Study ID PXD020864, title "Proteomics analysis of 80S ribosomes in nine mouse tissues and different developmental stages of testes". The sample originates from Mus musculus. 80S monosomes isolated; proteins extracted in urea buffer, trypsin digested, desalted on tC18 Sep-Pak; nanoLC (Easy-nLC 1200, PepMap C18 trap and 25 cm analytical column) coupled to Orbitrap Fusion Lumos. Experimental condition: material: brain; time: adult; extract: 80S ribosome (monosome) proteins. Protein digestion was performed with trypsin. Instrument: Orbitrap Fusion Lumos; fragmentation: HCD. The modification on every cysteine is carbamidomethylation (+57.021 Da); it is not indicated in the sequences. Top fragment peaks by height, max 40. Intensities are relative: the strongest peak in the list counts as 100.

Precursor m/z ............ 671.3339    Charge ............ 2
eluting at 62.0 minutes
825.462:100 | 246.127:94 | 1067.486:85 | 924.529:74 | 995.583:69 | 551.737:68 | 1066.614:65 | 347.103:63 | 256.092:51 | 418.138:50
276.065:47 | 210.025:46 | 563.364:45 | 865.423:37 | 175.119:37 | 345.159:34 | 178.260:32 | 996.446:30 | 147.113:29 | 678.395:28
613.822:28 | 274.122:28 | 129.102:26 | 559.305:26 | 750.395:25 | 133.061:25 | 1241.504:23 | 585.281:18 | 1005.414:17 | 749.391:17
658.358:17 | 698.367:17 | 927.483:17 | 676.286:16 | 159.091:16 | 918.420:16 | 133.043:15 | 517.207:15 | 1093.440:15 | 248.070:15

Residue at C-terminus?
R, that is, arginine.

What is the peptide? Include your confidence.
DCAAVFDKFIR
Probability correct: 99%

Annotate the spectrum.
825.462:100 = y_6+ | 246.127:94 = none | 1067.486:85 = none | 924.529:74 = y_7+ | 995.583:69 = none | 551.737:68 = none | 1066.614:65 = y_9+ | 347.103:63 = b_3+ | 256.092:51 = none | 418.138:50 = b_4+
276.065:47 = b_2+ | 210.025:46 = none | 563.364:45 = y_4+ | 865.423:37 = none | 175.119:37 = y_1+ | 345.159:34 = none | 178.260:32 = none | 996.446:30 = none | 147.113:29 = none | 678.395:28 = y_5+
613.822:28 = y_10++ | 274.122:28 = none | 129.102:26 = none | 559.305:26 = none | 750.395:25 = none | 133.061:25 = none | 1241.504:23 = none | 585.281:18 = none | 1005.414:17 = none | 749.391:17 = none
658.358:17 = none | 698.367:17 = none | 927.483:17 = none | 676.286:16 = none | 159.091:16 = none | 918.420:16 = none | 133.043:15 = imm C(cam) | 517.207:15 = b_5+ | 1093.440:15 = none | 248.070:15 = a_2+

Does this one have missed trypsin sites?
1 altogether: after K8.

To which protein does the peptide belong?
BTB/POZ domain-containing protein 17 (Btbd17, Q9DB72), residues 111 to 121.

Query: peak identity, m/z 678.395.
The peak at m/z 678.395 is the ion y_5+, which here means the last 5 residues (DKFIR), charge 1+.